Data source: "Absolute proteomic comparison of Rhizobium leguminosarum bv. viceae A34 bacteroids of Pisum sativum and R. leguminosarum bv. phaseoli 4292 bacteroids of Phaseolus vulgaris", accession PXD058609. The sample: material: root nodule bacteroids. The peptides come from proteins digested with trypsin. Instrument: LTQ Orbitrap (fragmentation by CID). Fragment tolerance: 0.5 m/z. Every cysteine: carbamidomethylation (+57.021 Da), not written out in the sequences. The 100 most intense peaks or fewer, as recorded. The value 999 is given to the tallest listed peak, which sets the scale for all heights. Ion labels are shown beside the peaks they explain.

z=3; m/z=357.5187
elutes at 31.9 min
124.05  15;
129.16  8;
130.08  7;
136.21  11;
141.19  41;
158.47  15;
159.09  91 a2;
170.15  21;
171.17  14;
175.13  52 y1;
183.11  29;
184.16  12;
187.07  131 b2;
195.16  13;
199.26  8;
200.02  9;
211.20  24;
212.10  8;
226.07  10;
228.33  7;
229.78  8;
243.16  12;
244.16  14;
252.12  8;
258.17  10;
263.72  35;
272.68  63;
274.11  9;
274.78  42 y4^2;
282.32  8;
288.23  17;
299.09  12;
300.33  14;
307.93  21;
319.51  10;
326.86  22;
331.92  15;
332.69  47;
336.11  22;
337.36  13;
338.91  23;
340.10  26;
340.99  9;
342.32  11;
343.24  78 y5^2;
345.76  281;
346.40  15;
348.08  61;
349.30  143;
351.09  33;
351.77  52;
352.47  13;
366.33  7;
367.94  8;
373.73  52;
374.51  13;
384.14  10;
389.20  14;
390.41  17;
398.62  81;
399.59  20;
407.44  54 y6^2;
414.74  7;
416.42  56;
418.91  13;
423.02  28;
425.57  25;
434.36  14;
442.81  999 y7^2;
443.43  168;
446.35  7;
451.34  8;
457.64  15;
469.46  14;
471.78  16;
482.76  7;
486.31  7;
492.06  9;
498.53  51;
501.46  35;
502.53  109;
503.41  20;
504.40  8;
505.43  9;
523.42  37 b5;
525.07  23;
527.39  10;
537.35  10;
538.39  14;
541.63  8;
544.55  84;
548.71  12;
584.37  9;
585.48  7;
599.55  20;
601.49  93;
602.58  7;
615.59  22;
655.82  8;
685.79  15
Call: GEAQHPLYR [highly likely]
PTMs: none
Elemental formula: C47H71N15O14
Share of listed intensity explained: 38%
Backbone bonds with an ion: 5 of 8